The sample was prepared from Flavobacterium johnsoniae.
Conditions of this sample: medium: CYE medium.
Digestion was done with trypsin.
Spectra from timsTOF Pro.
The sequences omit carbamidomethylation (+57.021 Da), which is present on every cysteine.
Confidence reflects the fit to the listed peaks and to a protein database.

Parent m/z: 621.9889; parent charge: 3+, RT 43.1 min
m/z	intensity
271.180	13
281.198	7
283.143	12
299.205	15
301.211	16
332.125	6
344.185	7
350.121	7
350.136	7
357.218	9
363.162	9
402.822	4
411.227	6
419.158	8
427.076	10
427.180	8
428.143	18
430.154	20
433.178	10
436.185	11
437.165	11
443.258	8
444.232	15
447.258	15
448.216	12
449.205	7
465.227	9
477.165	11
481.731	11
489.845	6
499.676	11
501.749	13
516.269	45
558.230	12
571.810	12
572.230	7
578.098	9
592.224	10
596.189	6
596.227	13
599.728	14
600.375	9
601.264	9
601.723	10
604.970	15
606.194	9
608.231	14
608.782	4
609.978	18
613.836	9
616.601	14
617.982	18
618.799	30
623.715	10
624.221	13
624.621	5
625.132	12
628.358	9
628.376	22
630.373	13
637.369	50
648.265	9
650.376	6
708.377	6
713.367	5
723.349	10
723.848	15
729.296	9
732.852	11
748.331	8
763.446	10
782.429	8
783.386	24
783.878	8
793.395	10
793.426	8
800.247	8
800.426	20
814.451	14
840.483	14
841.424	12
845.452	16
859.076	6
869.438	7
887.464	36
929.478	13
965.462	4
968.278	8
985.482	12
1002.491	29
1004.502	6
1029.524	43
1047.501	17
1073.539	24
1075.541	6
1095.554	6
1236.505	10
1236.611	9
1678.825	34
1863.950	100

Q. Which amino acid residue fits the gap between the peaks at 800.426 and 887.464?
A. A gap of 87.038 fits serine (S), residue mass 87.032.

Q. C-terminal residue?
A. Lysine, i.e. K.

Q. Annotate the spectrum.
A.
637.369,y5
800.426,y6 +Y
887.464,y7 +S
444.232,y7++
1002.491,y8 +D
501.749,y8++
1073.539,y9 +A
1236.611,y10 +Y
618.799,y10++
732.852,y12++ +EV
783.386,y13++ +T
1678.825,y14 +I
299.205,b3 +GKI
628.358,b6 +TEV
782.429,y6-H2O
869.438,y7-H2O
985.482,y8-NH3
723.848,y12-H2O++
281.198,b3-H2O
845.452,b8-NH3
1047.501,b10-NH3
600.375,a6
1863.950,parent
350.136,YAD internal
437.165,YADS internal
449.205,VYAD internal

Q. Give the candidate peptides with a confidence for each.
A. GKITEVYADSYFNTKK
Estimated confidence: 99%
Other candidates: nothing close

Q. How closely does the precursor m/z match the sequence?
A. The expected m/z is 621.9878, making the error +1.8 ppm.

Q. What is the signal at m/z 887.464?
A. The peak at m/z 887.464 is assigned to y7, which represents the last 7 residues (SYFNTKK), charge 1+.

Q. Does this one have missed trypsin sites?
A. The number of missed sites is 2: after K2 and K15.

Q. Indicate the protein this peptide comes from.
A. GldN (gldN, Q5EGM2), residues 107 to 122.